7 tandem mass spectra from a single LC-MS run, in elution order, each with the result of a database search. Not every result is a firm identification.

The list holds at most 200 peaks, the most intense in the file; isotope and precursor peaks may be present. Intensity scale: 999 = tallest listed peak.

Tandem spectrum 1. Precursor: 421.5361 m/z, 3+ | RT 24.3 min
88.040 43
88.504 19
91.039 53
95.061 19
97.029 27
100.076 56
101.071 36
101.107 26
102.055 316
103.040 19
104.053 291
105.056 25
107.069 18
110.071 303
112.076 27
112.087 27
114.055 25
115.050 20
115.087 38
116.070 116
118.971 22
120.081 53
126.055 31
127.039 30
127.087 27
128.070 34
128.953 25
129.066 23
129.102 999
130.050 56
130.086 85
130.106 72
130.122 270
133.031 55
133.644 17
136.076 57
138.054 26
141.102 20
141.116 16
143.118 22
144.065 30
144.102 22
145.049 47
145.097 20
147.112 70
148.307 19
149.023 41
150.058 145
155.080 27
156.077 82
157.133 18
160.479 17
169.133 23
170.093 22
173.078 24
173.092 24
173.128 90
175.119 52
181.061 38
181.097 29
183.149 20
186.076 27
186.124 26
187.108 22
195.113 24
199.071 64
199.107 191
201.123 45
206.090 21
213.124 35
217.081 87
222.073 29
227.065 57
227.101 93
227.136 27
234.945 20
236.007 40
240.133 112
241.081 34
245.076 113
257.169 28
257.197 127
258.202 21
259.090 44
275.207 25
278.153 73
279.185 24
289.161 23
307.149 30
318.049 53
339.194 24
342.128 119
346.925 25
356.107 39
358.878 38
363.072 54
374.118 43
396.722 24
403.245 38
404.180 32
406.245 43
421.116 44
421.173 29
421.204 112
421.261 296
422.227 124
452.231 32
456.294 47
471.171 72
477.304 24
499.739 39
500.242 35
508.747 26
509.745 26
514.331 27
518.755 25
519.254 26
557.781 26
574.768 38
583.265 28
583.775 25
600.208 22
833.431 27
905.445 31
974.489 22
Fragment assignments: 150.058 y1, 278.153 y2, 406.245 y3, 396.722 y6^2, 518.755 y8^2, 583.265 y9^2, 227.101 b2, 342.128 b3, 471.171 b4, 600.208 b5, 195.113 y3-17^2, 452.231 y7-18^2, 574.768 y9-17^2, 199.107 a2, 88.040 imm(D), 101.107 imm(K), 102.055 imm(E), 104.053 imm(M), 105.056 imm(M)+i, 519.254 y8^2+i
Sequence: PEDEEEKKKM, very strong, 98%

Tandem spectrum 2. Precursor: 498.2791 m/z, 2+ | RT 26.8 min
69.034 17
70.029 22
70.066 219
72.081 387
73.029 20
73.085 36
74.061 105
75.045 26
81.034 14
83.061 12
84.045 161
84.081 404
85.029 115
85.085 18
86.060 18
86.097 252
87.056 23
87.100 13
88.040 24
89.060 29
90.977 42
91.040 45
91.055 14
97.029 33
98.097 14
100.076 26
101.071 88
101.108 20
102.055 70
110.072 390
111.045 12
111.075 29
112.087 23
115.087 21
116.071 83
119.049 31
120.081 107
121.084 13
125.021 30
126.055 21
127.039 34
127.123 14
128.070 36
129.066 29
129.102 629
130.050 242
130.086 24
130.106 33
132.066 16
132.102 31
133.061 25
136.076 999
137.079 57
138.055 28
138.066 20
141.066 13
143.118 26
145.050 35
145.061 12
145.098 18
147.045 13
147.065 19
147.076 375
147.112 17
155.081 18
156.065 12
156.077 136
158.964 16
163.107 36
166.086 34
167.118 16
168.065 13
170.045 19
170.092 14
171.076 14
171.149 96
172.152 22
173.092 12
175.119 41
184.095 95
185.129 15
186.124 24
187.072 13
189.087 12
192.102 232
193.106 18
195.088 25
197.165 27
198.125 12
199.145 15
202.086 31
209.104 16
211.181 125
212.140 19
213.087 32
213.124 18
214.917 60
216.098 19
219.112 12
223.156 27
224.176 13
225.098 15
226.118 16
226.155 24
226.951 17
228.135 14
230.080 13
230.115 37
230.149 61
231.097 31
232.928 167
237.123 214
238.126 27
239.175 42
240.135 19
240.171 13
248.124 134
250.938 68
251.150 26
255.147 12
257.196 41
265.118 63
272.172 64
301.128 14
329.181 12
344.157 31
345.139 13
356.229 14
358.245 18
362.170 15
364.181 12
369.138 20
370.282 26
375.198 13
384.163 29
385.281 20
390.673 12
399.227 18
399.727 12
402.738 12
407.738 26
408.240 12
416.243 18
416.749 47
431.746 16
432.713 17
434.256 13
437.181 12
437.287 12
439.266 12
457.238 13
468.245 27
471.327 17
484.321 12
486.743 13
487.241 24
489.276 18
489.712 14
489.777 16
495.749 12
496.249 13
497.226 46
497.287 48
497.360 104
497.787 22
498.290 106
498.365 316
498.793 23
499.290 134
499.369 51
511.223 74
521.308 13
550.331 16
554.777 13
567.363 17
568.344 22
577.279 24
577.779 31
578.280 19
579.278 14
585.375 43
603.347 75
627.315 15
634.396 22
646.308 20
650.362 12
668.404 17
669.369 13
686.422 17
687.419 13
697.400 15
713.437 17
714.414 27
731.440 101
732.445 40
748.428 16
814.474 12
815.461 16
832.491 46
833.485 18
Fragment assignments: 147.076 y1, 248.124 y2, 362.170 y3, 603.347 y5, 731.440 y6, 832.491 y7, 416.749 y7^2, 265.118 b2, 521.308 b4, 634.396 b5, 748.428 b6, 129.066 y1-18, 130.050 y1-17, 230.115 y2-18, 231.097 y2-17, 344.157 y3-18, 345.139 y3-17, 457.238 y4-18, 713.437 y6-18, 714.414 y6-17, 814.474 y7-18, 815.461 y7-17, 407.738 y7-18^2, 416.243 b7-18^2, 237.123 a2, 489.276 prec-18^2, 329.181 LNT internal, 356.229 KLN internal, 358.245 TKK internal, 370.282 KKL internal, 471.327 TKKL internal, 484.321 KKLN internal, 74.061 imm(T), 84.045 imm(Q-17), 84.081 imm(K-17), 86.097 imm(L/I), 87.056 imm(N), 101.071 imm(Q), 101.108 imm(K), 136.076 imm(Y), 85.085 imm(K-17)+i, 87.100 imm(L/I)+i, 137.079 imm(Y)+i, 238.126 a2+i, 408.240 y7-18^2+i, 489.777 prec-18^2+i, 732.445 y6+i
Sequence: YTKKLNTQ, strong, 95%

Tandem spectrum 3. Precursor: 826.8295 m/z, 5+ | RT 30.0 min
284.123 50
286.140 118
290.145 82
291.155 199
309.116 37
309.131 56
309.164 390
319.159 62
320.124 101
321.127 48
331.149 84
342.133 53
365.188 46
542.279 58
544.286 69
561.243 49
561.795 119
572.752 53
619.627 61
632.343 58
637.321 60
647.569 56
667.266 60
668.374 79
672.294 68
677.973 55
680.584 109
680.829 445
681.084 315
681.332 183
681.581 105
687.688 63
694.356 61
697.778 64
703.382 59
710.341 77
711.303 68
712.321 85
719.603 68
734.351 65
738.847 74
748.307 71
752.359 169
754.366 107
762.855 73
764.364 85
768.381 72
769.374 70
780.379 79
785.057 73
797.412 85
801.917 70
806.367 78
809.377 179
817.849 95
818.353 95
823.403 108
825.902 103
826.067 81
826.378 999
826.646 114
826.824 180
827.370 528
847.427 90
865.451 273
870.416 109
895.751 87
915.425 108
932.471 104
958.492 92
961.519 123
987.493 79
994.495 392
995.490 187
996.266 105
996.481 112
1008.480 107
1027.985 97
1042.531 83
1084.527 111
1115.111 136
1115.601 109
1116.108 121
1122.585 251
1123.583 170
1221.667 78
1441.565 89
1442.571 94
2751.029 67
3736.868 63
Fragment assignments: no ion series assigned
Sequence: unassigned

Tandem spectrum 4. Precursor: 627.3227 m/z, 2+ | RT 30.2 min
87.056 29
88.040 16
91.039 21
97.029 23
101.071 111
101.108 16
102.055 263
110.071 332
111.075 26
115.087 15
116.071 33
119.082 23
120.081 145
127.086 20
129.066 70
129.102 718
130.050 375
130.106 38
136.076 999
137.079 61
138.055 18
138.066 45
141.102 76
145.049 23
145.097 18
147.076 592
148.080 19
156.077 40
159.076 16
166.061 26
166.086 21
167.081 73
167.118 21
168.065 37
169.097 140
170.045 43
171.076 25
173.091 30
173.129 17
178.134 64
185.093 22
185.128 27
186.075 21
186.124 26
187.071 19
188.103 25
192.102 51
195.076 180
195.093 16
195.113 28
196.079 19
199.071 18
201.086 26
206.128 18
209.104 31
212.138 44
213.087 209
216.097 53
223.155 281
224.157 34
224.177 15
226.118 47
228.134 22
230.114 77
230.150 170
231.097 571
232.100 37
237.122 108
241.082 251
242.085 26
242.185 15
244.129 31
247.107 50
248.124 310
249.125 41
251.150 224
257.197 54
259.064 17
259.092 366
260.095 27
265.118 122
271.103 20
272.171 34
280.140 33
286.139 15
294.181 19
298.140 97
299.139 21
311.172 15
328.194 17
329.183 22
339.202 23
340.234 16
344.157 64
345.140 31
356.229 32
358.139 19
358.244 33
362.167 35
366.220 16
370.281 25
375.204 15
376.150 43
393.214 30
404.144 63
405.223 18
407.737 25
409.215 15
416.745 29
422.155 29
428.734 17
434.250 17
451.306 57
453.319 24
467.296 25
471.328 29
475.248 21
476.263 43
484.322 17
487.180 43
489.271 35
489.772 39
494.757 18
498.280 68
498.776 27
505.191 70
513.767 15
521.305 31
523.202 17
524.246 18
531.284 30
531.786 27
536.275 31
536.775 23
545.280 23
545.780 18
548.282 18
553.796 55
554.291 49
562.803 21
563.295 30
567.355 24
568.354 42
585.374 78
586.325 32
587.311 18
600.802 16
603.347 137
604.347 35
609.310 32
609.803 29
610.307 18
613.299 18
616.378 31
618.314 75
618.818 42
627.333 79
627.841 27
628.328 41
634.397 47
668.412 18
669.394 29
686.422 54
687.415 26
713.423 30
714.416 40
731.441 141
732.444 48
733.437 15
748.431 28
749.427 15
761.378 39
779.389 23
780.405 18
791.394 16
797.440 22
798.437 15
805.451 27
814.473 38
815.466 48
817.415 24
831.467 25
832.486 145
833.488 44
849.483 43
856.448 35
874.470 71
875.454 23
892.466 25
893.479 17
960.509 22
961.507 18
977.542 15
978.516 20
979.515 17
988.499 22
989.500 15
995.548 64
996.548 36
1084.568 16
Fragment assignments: 147.076 y1, 248.124 y2, 362.167 y3, 475.248 y4, 603.347 y5, 731.441 y6, 366.220 y6^2, 832.486 y7, 416.745 y7^2, 995.548 y8, 498.280 y8^2, 562.803 y9^2, 259.092 b2, 422.155 b3, 523.202 b4, 779.389 b6, 554.291 b9^2, 129.066 y1-18, 130.050 y1-17, 230.114 y2-18, 344.157 y3-18, 345.140 y3-17, 586.325 y5-17, 713.423 y6-18, 714.416 y6-17, 814.473 y7-18, 815.466 y7-17, 977.542 y8-18, 978.516 y8-17, 489.271 y8-18^2, 553.796 y9-18^2, 241.082 b2-18, 404.144 b3-18, 505.191 b4-18, 761.378 b6-18, 874.470 b7-18, 875.454 b7-17, 494.757 b8-18^2, 545.280 b9-18^2, 102.055 a1, 231.097 a2, 618.314 prec-18^2, 188.103 NT-28 internal, 212.138 TK-18 internal, 216.097 NT internal, 228.134 LN internal, 230.150 TK internal, 237.122 YT-28 internal, 242.185 KL internal, 247.107 YT-18 internal, 257.197 KK internal, 265.118 YT internal, 311.172 LNT-18 internal, 329.183 LNT internal, 340.234 TKK-18 internal, 356.229 KLN internal, 358.244 TKK internal, 370.281 KKL internal, 375.204 YTK-18 internal, 393.214 YTK internal, 471.328 TKKL internal, 484.322 KKLN internal, 521.305 YTKK internal, 87.056 imm(N), 101.071 imm(Q), 101.108 imm(K), 136.076 imm(Y), 137.079 imm(Y)+i, 148.080 y1+i, 232.100 a2+i, 242.085 b2-18+i, 249.125 y2+i, 260.095 b2+i, 489.772 y8-18^2+i, 498.776 y8^2+i, 545.780 b9-18^2+i, 604.347 y5+i, 618.818 prec-18^2+i, 732.444 y6+i, 833.488 y7+i, 979.515 y8-17+i, 996.548 y8+i
Sequence: EEYTKKLNTQ, very strong, 98%

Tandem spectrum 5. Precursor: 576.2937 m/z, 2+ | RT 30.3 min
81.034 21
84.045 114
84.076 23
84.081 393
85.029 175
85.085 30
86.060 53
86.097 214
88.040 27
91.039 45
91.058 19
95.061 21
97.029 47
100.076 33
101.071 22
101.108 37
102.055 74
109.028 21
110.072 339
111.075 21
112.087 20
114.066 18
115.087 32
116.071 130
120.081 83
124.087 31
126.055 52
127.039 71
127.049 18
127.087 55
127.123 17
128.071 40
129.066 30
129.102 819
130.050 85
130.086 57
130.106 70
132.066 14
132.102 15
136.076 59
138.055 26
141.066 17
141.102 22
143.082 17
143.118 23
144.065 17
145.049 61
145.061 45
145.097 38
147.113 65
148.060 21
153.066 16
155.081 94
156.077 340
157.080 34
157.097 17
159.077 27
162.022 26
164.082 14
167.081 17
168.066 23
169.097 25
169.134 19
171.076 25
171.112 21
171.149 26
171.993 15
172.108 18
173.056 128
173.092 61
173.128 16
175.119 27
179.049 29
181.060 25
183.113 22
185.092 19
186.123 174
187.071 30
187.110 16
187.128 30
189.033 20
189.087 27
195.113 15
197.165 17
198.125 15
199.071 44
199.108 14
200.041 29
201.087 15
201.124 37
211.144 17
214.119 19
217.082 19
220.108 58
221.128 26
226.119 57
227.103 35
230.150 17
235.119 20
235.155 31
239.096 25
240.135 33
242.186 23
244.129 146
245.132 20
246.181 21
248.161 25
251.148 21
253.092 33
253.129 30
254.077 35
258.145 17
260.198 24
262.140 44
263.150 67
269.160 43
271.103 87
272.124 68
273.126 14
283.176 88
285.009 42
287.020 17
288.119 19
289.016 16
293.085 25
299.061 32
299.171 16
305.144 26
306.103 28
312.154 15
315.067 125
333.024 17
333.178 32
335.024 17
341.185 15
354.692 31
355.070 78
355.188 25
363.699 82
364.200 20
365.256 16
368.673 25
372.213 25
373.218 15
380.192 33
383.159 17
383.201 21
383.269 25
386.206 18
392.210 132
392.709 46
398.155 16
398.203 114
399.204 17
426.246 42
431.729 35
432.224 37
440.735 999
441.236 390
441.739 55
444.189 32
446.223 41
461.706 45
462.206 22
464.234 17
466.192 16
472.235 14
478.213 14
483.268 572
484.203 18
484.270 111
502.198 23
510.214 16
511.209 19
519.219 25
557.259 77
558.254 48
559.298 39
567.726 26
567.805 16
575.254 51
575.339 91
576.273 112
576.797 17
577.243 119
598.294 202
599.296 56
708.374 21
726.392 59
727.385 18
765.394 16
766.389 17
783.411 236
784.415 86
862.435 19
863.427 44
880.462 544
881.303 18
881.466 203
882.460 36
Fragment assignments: 116.071 y1, 173.092 y2, 426.246 y4, 483.268 y5, 598.294 y6, 726.392 y7, 363.699 y7^2, 783.411 y8, 392.210 y8^2, 880.462 y9, 440.735 y9^2, 173.056 b2, 272.124 b3, 155.081 y2-18, 708.374 y7-18, 354.692 y7-18^2, 355.188 y7-17^2, 765.394 y8-18, 766.389 y8-17, 383.201 y8-18^2, 431.729 y9-18^2, 432.224 y9-17^2, 88.040 a1, 145.061 a2, 244.129 a3, 283.176 PGK internal, 398.203 PGKD internal, 84.081 imm(K-17), 101.108 imm(K), 112.087 imm(R-17), 85.085 imm(K-17)+i, 245.132 a3+i, 273.126 b3+i, 364.200 y7^2+i, 392.709 y8^2+i, 399.204 PGKD internal+i, 441.236 y9^2+i, 441.739 y9^2+2i, 484.270 y5+i, 599.296 y6+i, 784.415 y8+i, 881.466 y9+i
Sequence: DGVPGKDGPRGP, very strong, 99%

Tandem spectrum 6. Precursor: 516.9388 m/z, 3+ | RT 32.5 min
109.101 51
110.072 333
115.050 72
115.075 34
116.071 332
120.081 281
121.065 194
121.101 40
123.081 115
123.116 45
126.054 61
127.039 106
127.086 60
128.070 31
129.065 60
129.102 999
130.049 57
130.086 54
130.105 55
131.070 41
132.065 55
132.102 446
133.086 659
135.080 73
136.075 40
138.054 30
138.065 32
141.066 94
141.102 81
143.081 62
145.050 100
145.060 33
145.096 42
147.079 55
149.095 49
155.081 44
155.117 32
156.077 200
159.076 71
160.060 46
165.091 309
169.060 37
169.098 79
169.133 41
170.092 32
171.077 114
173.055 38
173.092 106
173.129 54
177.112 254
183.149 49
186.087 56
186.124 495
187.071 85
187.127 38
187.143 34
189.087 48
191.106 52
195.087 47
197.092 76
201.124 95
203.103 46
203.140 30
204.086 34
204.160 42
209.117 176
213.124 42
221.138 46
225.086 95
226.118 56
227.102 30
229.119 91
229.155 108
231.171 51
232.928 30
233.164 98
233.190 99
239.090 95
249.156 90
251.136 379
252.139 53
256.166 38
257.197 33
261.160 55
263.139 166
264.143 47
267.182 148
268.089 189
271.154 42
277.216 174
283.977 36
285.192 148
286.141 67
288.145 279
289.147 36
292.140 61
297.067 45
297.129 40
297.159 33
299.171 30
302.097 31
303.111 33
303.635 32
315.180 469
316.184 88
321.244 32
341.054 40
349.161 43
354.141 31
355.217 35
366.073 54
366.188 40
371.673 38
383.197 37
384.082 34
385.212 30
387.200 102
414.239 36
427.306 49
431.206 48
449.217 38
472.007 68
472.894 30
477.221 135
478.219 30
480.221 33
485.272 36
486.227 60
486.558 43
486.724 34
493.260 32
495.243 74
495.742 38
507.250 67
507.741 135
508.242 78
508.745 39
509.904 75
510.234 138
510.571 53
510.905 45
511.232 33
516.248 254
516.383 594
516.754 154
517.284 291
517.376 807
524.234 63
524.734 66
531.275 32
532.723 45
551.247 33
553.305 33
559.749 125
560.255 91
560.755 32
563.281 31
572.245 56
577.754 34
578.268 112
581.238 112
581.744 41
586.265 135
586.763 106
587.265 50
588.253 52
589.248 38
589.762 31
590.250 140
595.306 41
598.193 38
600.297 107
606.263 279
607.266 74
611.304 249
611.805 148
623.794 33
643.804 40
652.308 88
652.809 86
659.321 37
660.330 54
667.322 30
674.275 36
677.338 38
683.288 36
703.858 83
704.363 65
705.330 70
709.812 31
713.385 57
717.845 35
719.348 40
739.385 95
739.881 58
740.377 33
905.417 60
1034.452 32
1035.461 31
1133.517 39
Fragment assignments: 132.102 y1, 231.171 y2, 186.124 b2, 285.192 b3, 414.239 b4, 485.272 b5, 600.297 b6, 713.385 b7, 531.275 b11^2, 595.306 b12^2, 169.098 b2-17, 267.182 b3-18, 292.140 b6-17^2, 257.197 a3, 110.072 imm(H), 187.127 b2+i
Sequence: GKVEADIPGHGQEVL, very strong, 99%

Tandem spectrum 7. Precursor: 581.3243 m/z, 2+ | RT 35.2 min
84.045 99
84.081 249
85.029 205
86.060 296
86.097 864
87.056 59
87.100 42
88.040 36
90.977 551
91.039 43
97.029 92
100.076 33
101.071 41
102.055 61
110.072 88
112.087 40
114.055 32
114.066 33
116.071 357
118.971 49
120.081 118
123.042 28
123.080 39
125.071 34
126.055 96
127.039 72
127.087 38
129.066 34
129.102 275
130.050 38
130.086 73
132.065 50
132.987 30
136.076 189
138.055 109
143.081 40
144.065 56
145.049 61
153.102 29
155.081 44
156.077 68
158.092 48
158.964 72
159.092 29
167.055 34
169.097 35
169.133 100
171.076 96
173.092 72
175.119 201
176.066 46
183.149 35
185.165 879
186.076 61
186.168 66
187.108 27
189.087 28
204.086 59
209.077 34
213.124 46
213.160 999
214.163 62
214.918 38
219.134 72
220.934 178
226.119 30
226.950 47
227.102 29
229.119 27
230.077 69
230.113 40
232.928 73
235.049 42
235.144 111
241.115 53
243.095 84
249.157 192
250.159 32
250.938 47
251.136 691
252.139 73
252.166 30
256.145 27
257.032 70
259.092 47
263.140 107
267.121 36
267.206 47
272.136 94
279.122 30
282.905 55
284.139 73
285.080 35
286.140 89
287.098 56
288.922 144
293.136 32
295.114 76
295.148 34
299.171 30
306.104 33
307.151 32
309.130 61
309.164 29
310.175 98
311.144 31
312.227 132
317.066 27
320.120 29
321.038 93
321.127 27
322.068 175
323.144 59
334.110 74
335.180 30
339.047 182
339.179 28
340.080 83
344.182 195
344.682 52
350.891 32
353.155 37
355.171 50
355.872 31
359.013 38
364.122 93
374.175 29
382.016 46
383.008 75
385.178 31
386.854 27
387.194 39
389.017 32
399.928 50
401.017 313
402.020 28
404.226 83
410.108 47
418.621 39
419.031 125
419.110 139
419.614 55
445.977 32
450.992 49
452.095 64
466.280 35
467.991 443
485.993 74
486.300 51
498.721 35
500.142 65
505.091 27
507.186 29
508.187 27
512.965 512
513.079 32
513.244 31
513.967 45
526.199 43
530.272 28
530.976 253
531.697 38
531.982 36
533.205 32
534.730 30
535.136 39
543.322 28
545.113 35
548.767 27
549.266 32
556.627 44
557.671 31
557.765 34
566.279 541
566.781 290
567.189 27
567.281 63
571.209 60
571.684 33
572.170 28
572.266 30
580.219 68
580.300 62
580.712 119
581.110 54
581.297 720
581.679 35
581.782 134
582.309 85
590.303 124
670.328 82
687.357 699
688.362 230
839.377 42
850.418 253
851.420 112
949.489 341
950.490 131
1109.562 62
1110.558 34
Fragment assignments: 175.119 y1, 404.226 y3, 590.303 y4, 687.357 y5, 344.182 y5^2, 850.418 y6, 949.489 y7, 213.160 b2, 312.227 b3, 158.092 y1-17, 387.194 y3-17, 670.328 y5-17, 335.180 y5-18^2, 185.165 a2, 513.244 PWTQ internal, 84.045 imm(Q-17), 86.097 imm(L/I), 101.071 imm(Q), 112.087 imm(R-17), 136.076 imm(Y), 159.092 imm(W), 87.100 imm(L/I)+i, 186.168 a2+i, 214.163 b2+i, 344.682 y5^2+i, 688.362 y5+i, 851.420 y6+i, 950.490 y7+i
Sequence: LVVYPWTQR, strong, 95%

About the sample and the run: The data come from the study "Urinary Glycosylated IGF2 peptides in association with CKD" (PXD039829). Derived from Homo sapiens. Conditions of this sample: material: urine; method: CE-MS/MS, Orbitrap Velos, positive mode, HCD. Prep note: protease digestion skipped.